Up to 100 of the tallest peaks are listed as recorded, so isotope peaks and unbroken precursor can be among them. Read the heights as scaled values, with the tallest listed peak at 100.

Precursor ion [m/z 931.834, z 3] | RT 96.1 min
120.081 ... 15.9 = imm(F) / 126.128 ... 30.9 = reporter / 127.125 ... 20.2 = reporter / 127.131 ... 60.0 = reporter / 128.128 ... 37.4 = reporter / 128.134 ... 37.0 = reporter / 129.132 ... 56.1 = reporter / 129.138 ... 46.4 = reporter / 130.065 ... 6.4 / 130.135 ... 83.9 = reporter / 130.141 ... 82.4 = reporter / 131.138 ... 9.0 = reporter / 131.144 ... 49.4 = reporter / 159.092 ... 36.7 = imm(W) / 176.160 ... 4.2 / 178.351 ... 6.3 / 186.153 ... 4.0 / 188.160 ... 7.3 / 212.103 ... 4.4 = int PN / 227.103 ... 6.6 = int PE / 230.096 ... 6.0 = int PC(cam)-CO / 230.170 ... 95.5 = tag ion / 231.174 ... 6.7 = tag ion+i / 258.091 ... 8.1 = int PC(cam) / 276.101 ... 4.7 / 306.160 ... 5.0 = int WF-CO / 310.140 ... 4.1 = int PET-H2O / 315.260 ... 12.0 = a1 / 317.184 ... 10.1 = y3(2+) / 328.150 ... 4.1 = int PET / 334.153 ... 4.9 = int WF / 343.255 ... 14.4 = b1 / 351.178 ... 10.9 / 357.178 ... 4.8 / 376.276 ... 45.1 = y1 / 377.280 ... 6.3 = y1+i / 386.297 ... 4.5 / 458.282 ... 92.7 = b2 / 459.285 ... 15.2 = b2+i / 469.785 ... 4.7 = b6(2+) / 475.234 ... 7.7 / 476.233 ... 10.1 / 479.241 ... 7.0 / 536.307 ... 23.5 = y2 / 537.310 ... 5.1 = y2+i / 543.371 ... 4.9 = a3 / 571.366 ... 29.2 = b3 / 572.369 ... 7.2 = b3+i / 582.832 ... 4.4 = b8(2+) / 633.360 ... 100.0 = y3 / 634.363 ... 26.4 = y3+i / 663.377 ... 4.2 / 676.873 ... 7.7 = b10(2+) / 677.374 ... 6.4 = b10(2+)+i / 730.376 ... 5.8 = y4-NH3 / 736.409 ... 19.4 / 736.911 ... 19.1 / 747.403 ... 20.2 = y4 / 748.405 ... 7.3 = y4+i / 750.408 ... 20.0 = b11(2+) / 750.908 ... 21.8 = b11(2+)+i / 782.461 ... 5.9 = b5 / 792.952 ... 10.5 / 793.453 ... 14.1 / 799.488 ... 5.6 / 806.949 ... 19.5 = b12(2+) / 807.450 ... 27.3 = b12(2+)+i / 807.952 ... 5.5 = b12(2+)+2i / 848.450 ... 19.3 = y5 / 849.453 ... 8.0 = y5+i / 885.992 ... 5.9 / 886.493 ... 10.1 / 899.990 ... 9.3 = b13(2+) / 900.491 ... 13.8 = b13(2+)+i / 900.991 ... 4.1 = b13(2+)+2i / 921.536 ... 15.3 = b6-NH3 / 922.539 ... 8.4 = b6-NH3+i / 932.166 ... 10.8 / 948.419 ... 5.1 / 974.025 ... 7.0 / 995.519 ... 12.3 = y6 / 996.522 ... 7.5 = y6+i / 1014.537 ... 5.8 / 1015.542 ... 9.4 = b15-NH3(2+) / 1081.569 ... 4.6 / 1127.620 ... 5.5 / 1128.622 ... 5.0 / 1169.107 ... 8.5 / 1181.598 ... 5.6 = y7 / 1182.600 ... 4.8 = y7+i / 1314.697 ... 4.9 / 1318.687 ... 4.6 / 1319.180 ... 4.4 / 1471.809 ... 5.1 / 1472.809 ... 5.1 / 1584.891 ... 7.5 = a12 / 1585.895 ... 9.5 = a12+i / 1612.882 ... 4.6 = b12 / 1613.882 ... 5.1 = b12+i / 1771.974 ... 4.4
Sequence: (tmt)-LDLPNRPETSFLWFTNPC(cam)K(tmt) (99%)
Mods: a TMT 6/10/11-plex tag on the N-terminus, carbamidomethylation on C18 and a TMT 6/10/11-plex tag on K19
Formula: C123[13C]8H199N29[15N]2O34S
Theoretical neutral mass: 2792.4726 Da
Explained intensity: 85%
Protein: Myoferlin (MYOF, Q9NZM1)
Protein's organism: Homo sapiens

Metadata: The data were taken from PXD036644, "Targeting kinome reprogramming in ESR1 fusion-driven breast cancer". Species listed for the study: Homo sapiens and Mus musculus. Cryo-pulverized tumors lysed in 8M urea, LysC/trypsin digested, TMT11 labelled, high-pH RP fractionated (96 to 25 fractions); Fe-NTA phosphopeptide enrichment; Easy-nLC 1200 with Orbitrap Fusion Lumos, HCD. The sample: material: patient-derived xenograft tumor; clinical group: ER-positive breast cancer; fraction: 05. Proteins were digested with trypsin. Precursor fragmentation: HCD.